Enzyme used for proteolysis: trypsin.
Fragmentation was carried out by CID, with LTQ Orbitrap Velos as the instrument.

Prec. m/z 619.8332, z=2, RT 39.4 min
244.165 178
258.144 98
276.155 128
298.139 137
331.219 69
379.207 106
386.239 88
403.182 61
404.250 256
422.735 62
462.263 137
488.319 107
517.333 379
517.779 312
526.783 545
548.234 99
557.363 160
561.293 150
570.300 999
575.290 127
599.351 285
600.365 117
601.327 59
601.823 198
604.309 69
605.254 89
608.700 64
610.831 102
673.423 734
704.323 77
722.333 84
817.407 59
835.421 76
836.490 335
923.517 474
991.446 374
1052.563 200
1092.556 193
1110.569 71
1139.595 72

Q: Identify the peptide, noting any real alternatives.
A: VSESYGVIKEK
Certainty: 99%
Also possible: none

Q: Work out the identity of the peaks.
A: 258.144 y_2-H2O; 276.155 y_2; 298.139 b_3-H2O; 386.239 y_3-H2O; 403.182 b_4; 404.250 y_3; 462.263 y_8(2+); 517.333 y_4; 517.779 y_9-H2O(2+); 526.783 y_9(2+); 548.234 b_5-H2O; 561.293 y_10-H2O(2+); 570.300 y_10(2+); 605.254 b_6-H2O; 610.831 precursor-H2O(2+); 673.423 y_6; 704.323 b_7-H2O; 722.333 b_7; 817.407 b_8-H2O; 835.421 b_8; 836.490 y_7; 923.517 y_8; 1052.563 y_9; 1092.556 b_10; 1139.595 y_10

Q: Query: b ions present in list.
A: b4, b7, b8 and b10.

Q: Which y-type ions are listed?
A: y2, y3, y4, y6, y7, y8, y9 and y10.

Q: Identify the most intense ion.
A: The peak at m/z 570.300 comes from y_10(2+), that is, the last 10 residues (SESYGVIKEK), charge 2+.

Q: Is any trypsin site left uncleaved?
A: The number of missed sites is 1: after K9.